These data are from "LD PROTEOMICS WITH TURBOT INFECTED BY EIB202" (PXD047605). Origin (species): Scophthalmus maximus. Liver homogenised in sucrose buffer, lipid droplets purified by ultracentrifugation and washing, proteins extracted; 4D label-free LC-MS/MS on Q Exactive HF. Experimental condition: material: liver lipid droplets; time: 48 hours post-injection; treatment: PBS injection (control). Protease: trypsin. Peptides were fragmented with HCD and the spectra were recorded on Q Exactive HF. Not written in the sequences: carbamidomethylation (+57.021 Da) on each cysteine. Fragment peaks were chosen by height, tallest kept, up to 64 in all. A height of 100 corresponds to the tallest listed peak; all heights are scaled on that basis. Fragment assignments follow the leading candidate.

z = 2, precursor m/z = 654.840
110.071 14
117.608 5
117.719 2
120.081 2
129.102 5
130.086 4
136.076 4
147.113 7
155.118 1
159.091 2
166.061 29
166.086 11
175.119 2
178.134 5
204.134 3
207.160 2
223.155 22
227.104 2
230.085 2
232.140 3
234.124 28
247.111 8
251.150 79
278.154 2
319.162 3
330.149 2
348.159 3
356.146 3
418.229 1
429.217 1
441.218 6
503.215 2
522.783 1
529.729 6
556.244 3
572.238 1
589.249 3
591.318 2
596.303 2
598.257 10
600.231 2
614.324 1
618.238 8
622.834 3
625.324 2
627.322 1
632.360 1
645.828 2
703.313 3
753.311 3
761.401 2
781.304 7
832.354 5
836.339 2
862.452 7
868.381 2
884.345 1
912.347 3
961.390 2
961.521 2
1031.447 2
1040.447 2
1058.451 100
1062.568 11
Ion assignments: 1062.568 is y10 | 247.111 is b2 | 862.452 is y8 | 147.113 is y1 | 129.102 is y1-H2O | 130.086 is y1-NH3 | 348.159 is b3 | 319.162 is y3 | 204.134 is y2 | 645.828 is precursor-H2O^2 | 961.521 is y9 | 330.149 is b3-H2O | 596.303 is y11-H2O^2 | 761.401 is y7 | 632.360 is y6 | 522.783 is y10-H2O^2 | 418.229 is y4 | 429.217 is b4-H2O
Proposed peptides:
- VM(ox)TVTQ(deam)TLVDGK | probable, 90%
Mods: oxidation on M2 and deamidation on Q6; Elemental formula: C55H97N13O21S; Explained intensity: 14%; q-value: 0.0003; Measured neutral mass: 1307.665 Da; Residues the ladder does not order: V1-M2, T7-L8